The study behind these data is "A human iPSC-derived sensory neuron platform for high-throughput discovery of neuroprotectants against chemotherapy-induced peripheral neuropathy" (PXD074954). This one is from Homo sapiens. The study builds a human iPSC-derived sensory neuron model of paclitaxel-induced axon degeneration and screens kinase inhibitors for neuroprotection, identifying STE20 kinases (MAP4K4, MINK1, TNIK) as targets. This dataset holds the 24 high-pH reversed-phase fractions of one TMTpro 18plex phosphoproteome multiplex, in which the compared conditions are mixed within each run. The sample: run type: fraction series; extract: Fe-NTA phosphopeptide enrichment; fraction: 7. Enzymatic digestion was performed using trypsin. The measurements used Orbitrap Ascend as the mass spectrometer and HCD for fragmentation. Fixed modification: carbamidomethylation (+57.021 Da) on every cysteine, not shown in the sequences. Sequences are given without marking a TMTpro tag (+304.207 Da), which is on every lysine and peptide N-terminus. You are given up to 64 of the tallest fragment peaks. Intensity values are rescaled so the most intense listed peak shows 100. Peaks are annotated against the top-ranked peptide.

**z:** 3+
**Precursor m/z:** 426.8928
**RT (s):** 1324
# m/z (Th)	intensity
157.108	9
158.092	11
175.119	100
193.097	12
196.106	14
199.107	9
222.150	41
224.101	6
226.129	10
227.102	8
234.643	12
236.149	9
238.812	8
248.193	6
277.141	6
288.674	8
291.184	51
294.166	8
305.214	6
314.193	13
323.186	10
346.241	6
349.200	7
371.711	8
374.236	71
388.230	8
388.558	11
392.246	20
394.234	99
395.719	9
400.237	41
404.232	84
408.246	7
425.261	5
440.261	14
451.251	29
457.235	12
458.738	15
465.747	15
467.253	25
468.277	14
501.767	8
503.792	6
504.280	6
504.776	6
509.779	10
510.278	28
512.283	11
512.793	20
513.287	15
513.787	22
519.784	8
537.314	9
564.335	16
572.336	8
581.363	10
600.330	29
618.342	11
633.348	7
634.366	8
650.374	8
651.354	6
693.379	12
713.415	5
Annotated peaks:
175.119 → y1
394.234 → precursor-H3PO4^3+
404.232 → y6^2+
291.184 → y4^2+
451.251 → y3-NH3
600.330 → b3-H3PO4
564.335 → y4-NH3
468.277 → y3
314.193 → y2-NH3
234.643 → y3^2+
693.379 → y5-NH3
158.092 → y1-NH3
581.363 → y4
226.129 → y3-NH3^2+
395.719 → y6-NH3^2+
157.108 → y1-H2O
199.107 → internal PE-CO
294.166 → internal HR
227.102 → internal PE
633.348 → internal PEIHR
305.214 → cleaved tag
503.792 → b6-H3PO4^2+
713.415 → b4-H3PO4
Peptide candidates:
* S[+79.9663]PEIHRR 99%
Modified residues: phosphorylation on S1 | Calculated mass: 1277.6566 Da | Intensity explained: 50% | Cleavages seen: 4 of 6 | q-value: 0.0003 | Order taken from the database: P2-E3, H5-R6